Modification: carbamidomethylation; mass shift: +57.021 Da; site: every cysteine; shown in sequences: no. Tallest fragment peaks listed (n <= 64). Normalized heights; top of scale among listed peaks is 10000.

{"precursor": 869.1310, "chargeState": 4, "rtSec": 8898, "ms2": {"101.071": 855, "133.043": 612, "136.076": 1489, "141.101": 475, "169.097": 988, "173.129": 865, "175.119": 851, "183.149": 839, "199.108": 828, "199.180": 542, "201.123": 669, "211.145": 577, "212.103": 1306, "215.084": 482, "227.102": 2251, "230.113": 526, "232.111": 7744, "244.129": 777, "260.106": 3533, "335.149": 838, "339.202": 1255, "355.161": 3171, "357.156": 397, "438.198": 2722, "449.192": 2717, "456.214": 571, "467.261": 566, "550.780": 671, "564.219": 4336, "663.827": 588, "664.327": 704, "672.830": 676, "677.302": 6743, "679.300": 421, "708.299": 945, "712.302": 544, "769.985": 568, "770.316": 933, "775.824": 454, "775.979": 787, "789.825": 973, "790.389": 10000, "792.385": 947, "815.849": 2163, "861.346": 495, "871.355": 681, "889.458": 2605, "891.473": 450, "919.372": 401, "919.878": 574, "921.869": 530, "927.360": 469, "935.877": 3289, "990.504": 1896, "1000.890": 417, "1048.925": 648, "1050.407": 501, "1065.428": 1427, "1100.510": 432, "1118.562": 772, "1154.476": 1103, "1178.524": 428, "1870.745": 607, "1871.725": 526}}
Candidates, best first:
1) CVPIQQCGCYHN(deam)GVYYEPEQTVLIDNCR [likely, 75%]
2) CVPIQQ(deam)CGCYHNGVYYEPEQTVLIDNCR [long shot, 10%]
3) CVPIQ(deam)QCGCYHNGVYYEPEQTVLIDNCR [long shot, 10%]
Protein match: IgGFc-binding protein (FCGBP, Q9Y6R7) | Protein's organism: Homo sapiens | Neutral mass: 3472.495 Da
Peak assignments, taking the likeliest candidate:
mz,ion
175.12,y1
335.15,y2
449.19,y3
564.22,y4
677.30,y5
790.39,y6
889.46,y7
990.50,y8
1118.56,y9
672.83,y11^2
260.11,b2
357.16,b3
919.37,b15^2
1065.43,b17^2
550.78,y9-H2O^2
663.83,y11-H2O^2
133.04,a1
232.11,a2
173.13,TV-CO internal
183.15,PI-CO internal
199.11,EP-CO internal
201.12,TV internal
211.15,PI internal
212.10,QT-H2O internal
227.10,EP internal
230.11,QT internal
339.20,PIQ internal
355.16,PEQ internal
467.26,PIQQ internal
101.07,Q immonium
136.08,Y immonium
664.33,y11-H2O^2 13C
919.88,b15^2 13C

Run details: This sample is of Homo sapiens origin. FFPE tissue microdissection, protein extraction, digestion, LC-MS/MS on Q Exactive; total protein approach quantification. Conditions of this sample: material: colorectal tissue, microdissected cells (FFPE); clinical group: adenoma. Fragmentation | HCD.